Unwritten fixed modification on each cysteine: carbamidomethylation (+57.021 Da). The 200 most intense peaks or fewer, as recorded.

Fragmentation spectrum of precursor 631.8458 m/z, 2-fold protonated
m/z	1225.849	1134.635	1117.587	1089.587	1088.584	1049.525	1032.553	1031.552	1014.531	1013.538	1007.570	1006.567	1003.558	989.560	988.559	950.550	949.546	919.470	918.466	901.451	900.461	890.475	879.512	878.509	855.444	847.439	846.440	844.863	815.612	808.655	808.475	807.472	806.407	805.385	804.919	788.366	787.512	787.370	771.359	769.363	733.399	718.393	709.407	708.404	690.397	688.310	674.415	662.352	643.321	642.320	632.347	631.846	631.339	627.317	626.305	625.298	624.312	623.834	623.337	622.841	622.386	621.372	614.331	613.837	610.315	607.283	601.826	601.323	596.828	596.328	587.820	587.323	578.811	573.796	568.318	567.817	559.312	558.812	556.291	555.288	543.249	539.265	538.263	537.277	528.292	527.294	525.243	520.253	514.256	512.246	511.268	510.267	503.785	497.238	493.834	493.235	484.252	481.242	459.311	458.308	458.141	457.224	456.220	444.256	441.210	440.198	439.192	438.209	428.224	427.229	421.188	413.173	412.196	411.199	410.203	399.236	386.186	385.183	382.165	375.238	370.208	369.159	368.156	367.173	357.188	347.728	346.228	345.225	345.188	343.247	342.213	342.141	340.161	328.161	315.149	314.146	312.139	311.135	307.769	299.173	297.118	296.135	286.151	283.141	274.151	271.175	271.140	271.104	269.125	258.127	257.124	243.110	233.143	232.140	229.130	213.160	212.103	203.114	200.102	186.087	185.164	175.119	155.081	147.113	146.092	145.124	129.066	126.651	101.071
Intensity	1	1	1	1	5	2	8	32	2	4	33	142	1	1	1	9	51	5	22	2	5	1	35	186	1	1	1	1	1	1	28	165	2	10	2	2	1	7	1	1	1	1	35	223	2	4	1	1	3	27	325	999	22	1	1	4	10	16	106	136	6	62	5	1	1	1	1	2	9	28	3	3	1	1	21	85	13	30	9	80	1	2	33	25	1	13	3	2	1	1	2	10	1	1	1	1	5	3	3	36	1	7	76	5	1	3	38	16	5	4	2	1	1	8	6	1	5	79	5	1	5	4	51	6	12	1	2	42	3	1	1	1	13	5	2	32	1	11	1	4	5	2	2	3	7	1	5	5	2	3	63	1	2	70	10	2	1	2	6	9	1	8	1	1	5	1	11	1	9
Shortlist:
  AGQGAAVSYLLGR, confident, 99%
PTMs: none
Molecular formula: C55H91N17O17
Mass error: -0.7 ppm
Share of listed intensity explained: 94%
Observed mass: 1261.677 Da
Order not shown by the fragments: none
Interpreted peaks: 175.119 y1 +R | 232.140 y2 +G | 345.225 y3 +L | 458.308 y4 +L | 621.372 y5 +Y | 708.404 y6 +S | 807.472 y7 +V | 878.509 y8 +A | 949.546 y9 +A | 1006.567 y10 +G | 503.785 y10++ | 1134.635 y11 +Q | 567.817 y11++ | 596.328 y12++ +G | 129.066 b2 +AG | 257.124 b3 +Q | 314.146 b4 +G | 385.183 b5 +A | 456.220 b6 +A | 555.288 b7 +V | 642.320 b8 +S | 805.385 b9 +Y | 918.466 b10 +L | 1031.552 b11 +L | 690.397 y6-H2O | 988.559 y10-H2O | 558.812 y11-H2O++ | 587.323 y12-H2O++ | 296.135 b4-H2O | 297.118 b4-NH3 | 367.173 b5-H2O | 368.156 b5-NH3 | 438.209 b6-H2O | 439.192 b6-NH3 | 537.277 b7-H2O | 538.263 b7-NH3 | 624.312 b8-H2O | 625.298 b8-NH3 | 787.370 b9-H2O | 900.461 b10-H2O | 1013.538 b11-H2O | 101.071 a2 | 229.130 a3 | 286.151 a4 | 357.188 a5 | 428.224 a6 | 527.294 a7 | 890.475 a10 | 1003.558 a11 | 622.841 precursor-H2O++ | 631.846 precursor++ | 186.087 GQ internal | 200.102 GAA internal | 243.110 GQG internal | 299.173 GAAV internal | 328.161 QGAA internal | 233.143 y2 iso1 | 258.127 b3 iso1 | 315.149 b4 iso1 | 346.228 y3 iso1 | 369.159 b5-NH3 iso1 | 386.186 b5 iso1 | 440.198 b6-NH3 iso1 | 457.224 b6 iso1 | 459.311 y4 iso1 | 539.265 b7-NH3 iso1 | 556.291 b7 iso1 | 559.312 y11-H2O++ iso1 | 568.318 y11++ iso1 | 587.820 y12-H2O++ iso1 | 596.828 y12++ iso1 | 623.337 precursor-H2O++ iso1 | 623.834 precursor-H2O++ iso2 | 626.305 b8-NH3 iso1 | 632.347 precursor++ iso1 | 643.321 b8 iso1 | 709.407 y6 iso1 | 808.475 y7 iso1 | 879.512 y8 iso1 | 919.470 b10 iso1 | 950.550 y9 iso1 | 989.560 y10-H2O iso1 | 1007.570 y10 iso1 | 1032.553 b11 iso1

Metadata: Conditions of this sample: run type: standard. For these spectra the fragmentation method was HCD. Source: synthetic peptides.